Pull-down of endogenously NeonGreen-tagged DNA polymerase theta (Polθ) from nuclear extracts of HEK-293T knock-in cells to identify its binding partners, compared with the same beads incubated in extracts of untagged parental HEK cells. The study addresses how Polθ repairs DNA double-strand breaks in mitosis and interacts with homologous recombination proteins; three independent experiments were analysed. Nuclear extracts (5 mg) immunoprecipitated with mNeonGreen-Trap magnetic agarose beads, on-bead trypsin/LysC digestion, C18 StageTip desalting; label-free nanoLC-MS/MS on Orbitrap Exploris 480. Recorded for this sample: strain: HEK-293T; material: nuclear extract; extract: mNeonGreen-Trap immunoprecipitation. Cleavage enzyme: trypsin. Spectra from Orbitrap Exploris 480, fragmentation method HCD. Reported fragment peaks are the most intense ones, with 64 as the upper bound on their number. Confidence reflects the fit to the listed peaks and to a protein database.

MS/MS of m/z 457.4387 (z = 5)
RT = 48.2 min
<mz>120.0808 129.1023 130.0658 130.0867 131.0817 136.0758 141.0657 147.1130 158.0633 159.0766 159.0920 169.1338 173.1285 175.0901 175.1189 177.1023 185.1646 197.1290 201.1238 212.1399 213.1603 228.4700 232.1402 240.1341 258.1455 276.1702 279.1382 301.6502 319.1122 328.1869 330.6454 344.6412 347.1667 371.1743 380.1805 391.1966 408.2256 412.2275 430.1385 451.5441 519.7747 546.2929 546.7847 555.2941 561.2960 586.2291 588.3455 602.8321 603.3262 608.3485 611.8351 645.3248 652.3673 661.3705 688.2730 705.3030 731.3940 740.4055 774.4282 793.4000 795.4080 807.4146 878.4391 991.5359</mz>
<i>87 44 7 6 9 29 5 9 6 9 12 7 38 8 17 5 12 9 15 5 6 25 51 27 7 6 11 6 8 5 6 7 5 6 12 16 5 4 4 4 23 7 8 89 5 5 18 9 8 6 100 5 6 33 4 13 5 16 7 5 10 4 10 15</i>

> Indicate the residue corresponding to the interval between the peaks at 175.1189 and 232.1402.
The peaks are 57.0213 apart, matching glycine (G) with residue mass 57.0215.

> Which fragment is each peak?
y1+ +R 175.1189, y2+ +G 232.1402, y3+ +D 347.1667, y5+ +TL 561.2960, y7+ +PH 795.4080, y9++ +SR 519.7747, y10++ +A 555.2941, y11++ +L 611.8351, y11+++ 408.2256, y12++ +V 661.3705, y14++ +GT 740.4055, b2+ +FK 276.1702, b3+ +D 391.1966, b5++ +PN 301.6502, b6+ +C 705.3030, y10-H2O++ 546.2929, y10-NH3++ 546.7847, y11-H2O++ 602.8321, y11-NH3++ 603.3262, y12-H2O++ 652.3673, y14-H2O++ 731.3940, b6-NH3+ 688.2730, b6-NH3++ 344.6412, int. GT-CO 131.0817, int. GT-H2O 141.0657, int. GT 159.0766, int. TV-CO 173.1285, int. VL-CO 185.1646, int. TV 201.1238, int. VL 213.1603, int. VGT-H2O 240.1341, int. VGT 258.1455, int. ASRP 412.2275, int. DPNC 430.1385, imm F 120.0808

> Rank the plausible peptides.
FKDPNCVGTVLASRPHTLDGR
Match probability: 0.99
Could also be: nothing close

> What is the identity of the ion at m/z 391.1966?
The peak at m/z 391.1966 is the ion b3+, which here means the first 3 residues (FKD), charge 1+.